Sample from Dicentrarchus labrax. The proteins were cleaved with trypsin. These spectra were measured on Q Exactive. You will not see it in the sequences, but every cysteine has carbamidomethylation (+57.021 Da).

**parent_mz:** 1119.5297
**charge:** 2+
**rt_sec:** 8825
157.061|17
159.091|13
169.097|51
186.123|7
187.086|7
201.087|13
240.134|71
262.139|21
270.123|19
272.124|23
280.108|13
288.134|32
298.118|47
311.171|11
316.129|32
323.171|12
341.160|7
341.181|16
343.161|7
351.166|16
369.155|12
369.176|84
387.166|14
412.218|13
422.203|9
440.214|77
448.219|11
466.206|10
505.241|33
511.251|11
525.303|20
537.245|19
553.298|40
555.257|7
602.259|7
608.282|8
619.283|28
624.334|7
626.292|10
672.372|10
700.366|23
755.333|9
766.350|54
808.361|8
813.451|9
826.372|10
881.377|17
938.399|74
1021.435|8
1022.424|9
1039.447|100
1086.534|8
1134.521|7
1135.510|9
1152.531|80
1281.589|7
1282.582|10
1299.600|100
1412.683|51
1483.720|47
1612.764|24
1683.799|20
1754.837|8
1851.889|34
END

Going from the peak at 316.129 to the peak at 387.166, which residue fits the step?
That is a gap of 71.037, so it matches alanine (A) (residue mass 71.037).

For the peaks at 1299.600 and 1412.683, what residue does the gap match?
They sit 113.083 apart, and that matches leucine or isoleucine (L/I) (residue mass 113.084).

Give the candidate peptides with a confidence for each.
EWAPAAEALFLTGDFNGWDK, probability 99%

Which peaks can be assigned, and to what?
y9 (1039.447), y11 (1299.600), internal PAAE (369.176), y10 (1152.531), internal PAAEA (440.214), y8 (938.399), internal APA (240.134), y6 (766.350), y12 (1412.683), internal AP (169.097), b2-18 (298.118), y13 (1483.720), internal PAAEAL (553.298), y17 (1851.889), y4 (505.241), a2 (288.134), b2 (316.129), y5 (619.283), y14 (1612.764), internal AAE (272.124), y2 (262.139), y15 (1683.799), b5-18 (537.245), y7 (881.377), b3 (387.166), internal AE (201.087), Imm-W (159.091), b3-18 (369.155), y3 (448.219), internal APAA (311.171), y11-17 (1282.582), b6 (626.292), b4-18 (466.206), b8 (826.372), b7 (755.333), y10-17 (1135.510), y9-17 (1022.424), y16 (1754.837), b6-18 (608.282), b8-18 (808.361), b10 (1086.534), y9-18 (1021.435), b5 (555.257), y10-18 (1134.521), y5-17 (602.259), internal AAEA (343.161), y11-18 (1281.589)

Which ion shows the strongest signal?
The peak at m/z 1039.447 comes from y9, that is, the last 9 residues (TGDFNGWDK), charge 1+.

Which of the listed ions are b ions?
b2, b3, b5, b6, b7, b8 and b10.

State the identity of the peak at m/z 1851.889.
The peak at m/z 1851.889 comes from y17, that is, the last 17 residues (PAAEALFLTGDFNGWDK), charge 1+.